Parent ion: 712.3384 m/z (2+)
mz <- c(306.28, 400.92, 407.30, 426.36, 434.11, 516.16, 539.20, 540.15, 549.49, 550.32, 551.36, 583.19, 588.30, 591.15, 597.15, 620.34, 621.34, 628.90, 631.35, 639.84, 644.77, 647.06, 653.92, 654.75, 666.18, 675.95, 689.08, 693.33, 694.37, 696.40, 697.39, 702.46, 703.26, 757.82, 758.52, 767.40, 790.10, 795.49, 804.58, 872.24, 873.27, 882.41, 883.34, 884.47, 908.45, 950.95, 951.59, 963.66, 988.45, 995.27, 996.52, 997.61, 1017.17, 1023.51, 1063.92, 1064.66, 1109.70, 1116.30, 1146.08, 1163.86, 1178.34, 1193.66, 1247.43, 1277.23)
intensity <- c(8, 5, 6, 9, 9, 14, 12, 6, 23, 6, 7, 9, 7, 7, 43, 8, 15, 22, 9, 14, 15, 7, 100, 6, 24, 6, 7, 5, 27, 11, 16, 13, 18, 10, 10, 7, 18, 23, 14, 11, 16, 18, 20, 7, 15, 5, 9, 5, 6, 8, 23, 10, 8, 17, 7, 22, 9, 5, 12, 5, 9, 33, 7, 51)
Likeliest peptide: (pyro)-QAFADLEDGSFIK
Confidence: 99%
Competing matches: -
Calculated monoisotopic mass: 1422.6667 Da | Share of listed intensity explained: 23% | Bond coverage: 8 of 12 | Source protein: Pirin family protein (yhhW, A0A1F2PIJ7) | Location: 263-275 | Organism: Acetobacterium wieringae | Precursor neutral mass: 1422.662 Da | Order not shown by the fragments: Q1-A2, F3-A4, G9-S10, F11-I12
Interpreted peaks:
m/z 1277.23: b12
m/z 666.18: y6
m/z 795.49: y7
m/z 703.26: p-H2O++
m/z 1023.51: y9
m/z 873.27: b8
m/z 908.45: y8
m/z 621.34: y11++
m/z 516.16: b5
m/z 1017.17: b10
m/z 551.36: y5
m/z 407.30: y3

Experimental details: Species listed for the study: Acetobacterium wieringae and Anaerotignum neopropionicum DSM 3847. The study asks how a synthetic co-culture of the carboxydotrophic acetogen Acetobacterium wieringae strain JM and the propionigenic Anaerotignum neopropionicum converts carbon monoxide into propionate. Co-cultures grown on CO with acetate were sampled for proteomics at the acetogenic phase (day 4) and at later propionigenic phases (days 11 and 15); gel lanes were cut into slices and measured separately. Protease used: trypsin. Note that the data were acquired on LTQ Orbitrap with CID fragmentation. Fragment m/z values are accurate only to about 0.5.